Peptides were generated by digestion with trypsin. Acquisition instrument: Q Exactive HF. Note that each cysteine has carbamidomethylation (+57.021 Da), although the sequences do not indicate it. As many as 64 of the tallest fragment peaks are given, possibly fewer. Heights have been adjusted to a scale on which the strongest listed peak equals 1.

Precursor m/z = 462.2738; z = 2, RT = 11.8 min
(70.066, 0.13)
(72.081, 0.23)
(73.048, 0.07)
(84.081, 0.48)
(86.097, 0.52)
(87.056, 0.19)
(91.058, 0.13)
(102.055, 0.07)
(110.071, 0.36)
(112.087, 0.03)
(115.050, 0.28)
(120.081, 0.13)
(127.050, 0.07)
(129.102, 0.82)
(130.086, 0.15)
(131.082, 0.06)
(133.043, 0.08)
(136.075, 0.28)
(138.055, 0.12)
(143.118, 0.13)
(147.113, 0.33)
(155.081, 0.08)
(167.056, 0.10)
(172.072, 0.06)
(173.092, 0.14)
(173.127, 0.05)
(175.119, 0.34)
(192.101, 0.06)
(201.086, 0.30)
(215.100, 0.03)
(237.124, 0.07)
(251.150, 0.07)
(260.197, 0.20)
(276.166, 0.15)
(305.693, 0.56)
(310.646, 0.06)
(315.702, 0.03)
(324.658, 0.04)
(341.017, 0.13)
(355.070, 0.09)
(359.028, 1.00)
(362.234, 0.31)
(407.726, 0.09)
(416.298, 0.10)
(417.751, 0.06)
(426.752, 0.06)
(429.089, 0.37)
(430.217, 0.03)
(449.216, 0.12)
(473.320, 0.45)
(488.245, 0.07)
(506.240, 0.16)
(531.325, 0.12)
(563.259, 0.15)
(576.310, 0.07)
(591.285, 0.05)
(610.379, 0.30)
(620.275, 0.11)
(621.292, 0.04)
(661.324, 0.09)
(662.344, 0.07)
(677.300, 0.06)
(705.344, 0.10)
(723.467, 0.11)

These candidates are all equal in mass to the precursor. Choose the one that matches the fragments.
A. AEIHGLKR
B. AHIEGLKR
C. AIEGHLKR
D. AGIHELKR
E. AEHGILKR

Candidate A. The b and y ions that match come to 9 for A, 4 for B, 5 for C, 3 for D and 6 for E.

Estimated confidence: 99%
Assigned peaks:
y1 175.119
y3 416.298
y4 473.320
y5 610.379
y5(2+) 305.693
y6 723.467
y6(2+) 362.234
y7(2+) 426.752
b2 201.086
y7-18(2+) 417.751
a2 173.092
imm. K-17 84.081
imm. L/I 86.097
imm. E 102.055
imm. H 110.071
imm. R-17 112.087